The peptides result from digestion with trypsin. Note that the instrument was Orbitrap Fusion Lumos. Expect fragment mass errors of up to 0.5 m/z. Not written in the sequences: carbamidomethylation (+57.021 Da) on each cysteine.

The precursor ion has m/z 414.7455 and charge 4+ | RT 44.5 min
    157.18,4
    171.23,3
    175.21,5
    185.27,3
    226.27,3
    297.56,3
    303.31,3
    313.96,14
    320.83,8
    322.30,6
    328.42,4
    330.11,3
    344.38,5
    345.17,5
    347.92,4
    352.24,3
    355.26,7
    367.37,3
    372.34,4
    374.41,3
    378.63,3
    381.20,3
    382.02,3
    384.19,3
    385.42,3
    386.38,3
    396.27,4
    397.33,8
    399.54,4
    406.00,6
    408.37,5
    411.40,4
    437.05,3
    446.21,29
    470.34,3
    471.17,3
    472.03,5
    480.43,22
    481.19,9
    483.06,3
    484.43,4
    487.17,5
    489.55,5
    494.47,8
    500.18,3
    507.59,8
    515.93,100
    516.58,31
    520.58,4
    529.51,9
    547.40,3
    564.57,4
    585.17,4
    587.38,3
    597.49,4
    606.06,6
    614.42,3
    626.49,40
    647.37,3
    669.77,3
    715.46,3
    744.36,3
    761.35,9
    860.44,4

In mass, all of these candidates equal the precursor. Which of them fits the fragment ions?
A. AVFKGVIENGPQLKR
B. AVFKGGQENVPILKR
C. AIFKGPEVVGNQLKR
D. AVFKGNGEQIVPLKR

It's B: AVFKGGQENVPILKR. How many b and y ions match? 12 for A, 15 for B, 12 for C and 10 for D.

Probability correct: 99%
Peak labels: 515.93: b10²⁺, 626.49: y5, 446.21: b4, 313.96: y5²⁺, 529.51: y4, 175.21: y1, 303.31: y2, 171.23: b2